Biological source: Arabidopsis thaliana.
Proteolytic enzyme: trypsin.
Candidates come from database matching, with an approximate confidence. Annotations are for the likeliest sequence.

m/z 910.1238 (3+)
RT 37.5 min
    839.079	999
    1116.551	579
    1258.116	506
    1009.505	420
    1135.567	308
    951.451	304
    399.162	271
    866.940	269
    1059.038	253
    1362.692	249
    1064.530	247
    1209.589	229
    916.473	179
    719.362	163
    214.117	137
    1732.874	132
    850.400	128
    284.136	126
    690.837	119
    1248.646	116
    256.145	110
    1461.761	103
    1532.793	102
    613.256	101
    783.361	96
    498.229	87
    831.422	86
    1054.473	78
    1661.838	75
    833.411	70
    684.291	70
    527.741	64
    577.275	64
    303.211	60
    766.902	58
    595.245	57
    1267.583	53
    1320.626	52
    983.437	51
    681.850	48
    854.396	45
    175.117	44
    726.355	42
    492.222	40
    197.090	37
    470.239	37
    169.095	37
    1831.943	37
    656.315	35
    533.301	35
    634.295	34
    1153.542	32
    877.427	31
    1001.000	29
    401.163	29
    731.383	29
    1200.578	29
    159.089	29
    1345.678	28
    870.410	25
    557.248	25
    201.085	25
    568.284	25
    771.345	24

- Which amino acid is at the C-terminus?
  R, that is, arginine.

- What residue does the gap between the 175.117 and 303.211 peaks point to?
  Gap: 128.094 | Match: lysine (K) | Residue mass: 128.095

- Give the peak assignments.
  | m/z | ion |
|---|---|
| 175.12 | y(1) |
| 303.21 | y(2) |
| 533.30 | y(4) |
| 719.36 | y(6) |
| 850.40 | y(7) |
| 951.45 | y(8) |
| 1064.53 | y(9) |
| 1135.57 | y(10) |
| 568.28 | y(10)(2+) |
| 1248.65 | y(11) |
| 1362.69 | y(12) |
| 681.85 | y(12)(2+) |
| 1461.76 | y(13) |
| 731.38 | y(13)(2+) |
| 1532.79 | y(14) |
| 766.90 | y(14)(2+) |
| 1661.84 | y(15) |
| 831.42 | y(15)(2+) |
| 1732.87 | y(16) |
| 866.94 | y(16)(2+) |
| 1831.94 | y(17) |
| 916.47 | y(17)(2+) |
| 1009.51 | y(19)(2+) |
| 1059.04 | y(20)(2+) |
| 1116.55 | y(21)(2+) |
| 1209.59 | y(22)(2+) |
| 1258.12 | y(23)(2+) |
| 839.08 | y(23)(3+) |
| 214.12 | b(2) |
| 1267.58 | b(12) |
| 1001.00 | y(19)-17(2+) |
| 1200.58 | y(22)-18(2+) |
| 197.09 | b(2)-17 |
| 595.25 | b(5)-17 |
| 201.09 | int AE |
| 284.14 | int PW |
| 399.16 | int PWD |
| 401.16 | int DVDA |
| 498.23 | int PWDV |
| 613.26 | int PWDVD |
| 684.29 | int PWDVDA |
| 159.09 | W immonium |

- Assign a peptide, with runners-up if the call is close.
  {"VNPWDVDAVAEAVNLALTMGETEKR": "99%"}